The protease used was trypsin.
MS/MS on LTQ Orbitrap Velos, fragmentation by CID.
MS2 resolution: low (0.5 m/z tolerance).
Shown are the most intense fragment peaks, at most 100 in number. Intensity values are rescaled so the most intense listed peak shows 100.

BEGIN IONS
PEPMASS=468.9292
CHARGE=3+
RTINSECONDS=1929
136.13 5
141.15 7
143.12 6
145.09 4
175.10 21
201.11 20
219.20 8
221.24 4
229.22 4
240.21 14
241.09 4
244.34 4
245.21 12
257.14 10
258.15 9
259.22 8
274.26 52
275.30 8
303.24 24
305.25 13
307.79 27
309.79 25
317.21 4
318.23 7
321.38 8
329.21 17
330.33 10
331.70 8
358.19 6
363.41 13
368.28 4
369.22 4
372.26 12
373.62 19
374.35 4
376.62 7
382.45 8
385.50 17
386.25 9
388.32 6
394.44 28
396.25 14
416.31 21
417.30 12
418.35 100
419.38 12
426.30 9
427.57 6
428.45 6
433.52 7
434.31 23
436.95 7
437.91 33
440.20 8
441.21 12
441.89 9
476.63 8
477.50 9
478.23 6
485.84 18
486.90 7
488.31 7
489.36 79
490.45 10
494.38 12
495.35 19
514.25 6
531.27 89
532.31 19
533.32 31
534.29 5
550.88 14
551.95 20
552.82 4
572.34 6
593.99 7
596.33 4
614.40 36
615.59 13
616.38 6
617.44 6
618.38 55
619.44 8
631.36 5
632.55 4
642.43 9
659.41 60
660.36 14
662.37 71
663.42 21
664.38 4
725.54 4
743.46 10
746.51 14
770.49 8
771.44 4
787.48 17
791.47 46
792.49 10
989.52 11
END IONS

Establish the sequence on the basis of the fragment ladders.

The neutral mass calculated from the precursor m/z 468.9292 and charge 3+ is 1403.766 Da.

y series from the C-terminal end, starting value H2O + H+ (19.018):
y1 175.10: +156.08 = R
y2 303.24: +128.14 = Q
y3 416.31: +113.07 = L/I
y4 531.27: +114.96 = D
y5 659.41: +128.14 = Q
y6 787.48: +128.07 = Q
Spacing between the final y ion and MH+: 617.29 = residues left unassigned

Starting from a proton (1.007), the b series reads from the N-terminus:
b1 418.35: +417.34 = L/I with the terminal +304.21
b2 489.36: +71.01 = A
b3 618.38: +129.02 = E
b4 746.51: +128.13 = Q
b6 989.52: +243.01 = tentatively D + Q, or E + N, or G + W, or R + S, order unknown
Beyond the last b ion, up to the whole peptide (MH+, less water): 397.24 = residues left unassigned

This spectrum was matched to (+304.21)-LAEQQDLQR, which has a computed mass of 1403.768 Da. The masses do not tell L from I, so that choice is not read from the ladders.

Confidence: almost certain, 99%
Peak identities:
ion	m/z
y1	175.10
y2	303.24
y6 2+	394.44
y3	416.31
b1	418.35
b1 isotope	419.38
b5 2+	437.91
b2	489.36
b2 isotope	490.45
y8 2+	494.38
b6 2+	495.35
y4-NH3	514.25
y4	531.27
y4 isotope	532.31
b7 2+	551.95
b3	618.38
b3 isotope	619.44
y5	659.41
y5 isotope	660.36
b4	746.51
y6	787.48
b6	989.52